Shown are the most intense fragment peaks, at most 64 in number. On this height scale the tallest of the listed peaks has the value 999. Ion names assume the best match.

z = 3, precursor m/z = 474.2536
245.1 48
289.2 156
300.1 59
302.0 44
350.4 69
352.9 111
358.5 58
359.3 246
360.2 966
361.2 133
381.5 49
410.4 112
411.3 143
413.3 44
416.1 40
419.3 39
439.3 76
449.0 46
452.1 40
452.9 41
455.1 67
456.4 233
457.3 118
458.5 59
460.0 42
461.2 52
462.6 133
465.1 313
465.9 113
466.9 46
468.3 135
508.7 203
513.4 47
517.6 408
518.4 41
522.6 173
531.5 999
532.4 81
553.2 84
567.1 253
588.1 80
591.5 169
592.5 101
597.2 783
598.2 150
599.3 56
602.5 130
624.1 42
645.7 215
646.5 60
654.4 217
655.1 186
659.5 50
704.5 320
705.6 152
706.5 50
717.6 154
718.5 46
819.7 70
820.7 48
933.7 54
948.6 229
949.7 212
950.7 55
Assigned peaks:
m/z 289.2: y2+ +NR
m/z 360.2: y3+ +A
m/z 602.5: y5+ +EI
m/z 717.6: y6+ +D
m/z 359.3: y6++
m/z 591.5: b5+
m/z 704.5: b6+ +L
m/z 352.9: b6++
m/z 819.7: b7+ +D
m/z 410.4: b7++
m/z 948.6: b8+ +E
m/z 531.5: b9++ +I
m/z 567.1: b10++ +A
m/z 624.1: b11++ +N
m/z 456.4: y4-NH3+
m/z 522.6: b9-H2O++
m/z 361.2: y3+ iso1
m/z 705.6: b6+ iso1
m/z 718.5: y6+ iso1
m/z 820.7: b7+ iso1
Candidate: KSFDLLDEIANR
Estimated probability: 0.99
Modifications: none
Error: +2.2 ppm
Bonds covered: 7 of 11

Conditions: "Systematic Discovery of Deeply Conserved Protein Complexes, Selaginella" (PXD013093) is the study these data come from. Sample species: Selaginella moellendorffii. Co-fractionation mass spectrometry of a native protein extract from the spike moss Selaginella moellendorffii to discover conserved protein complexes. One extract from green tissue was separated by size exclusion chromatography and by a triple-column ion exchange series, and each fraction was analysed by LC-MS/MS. Recorded for this sample: run type: fraction series; material: green tissue; extract: native protein extract, size exclusion chromatography; fraction: SEC fraction 06. For digestion, trypsin was used. Spectra were acquired on Orbitrap Fusion Lumos. MS2 resolution: low (0.5 m/z tolerance).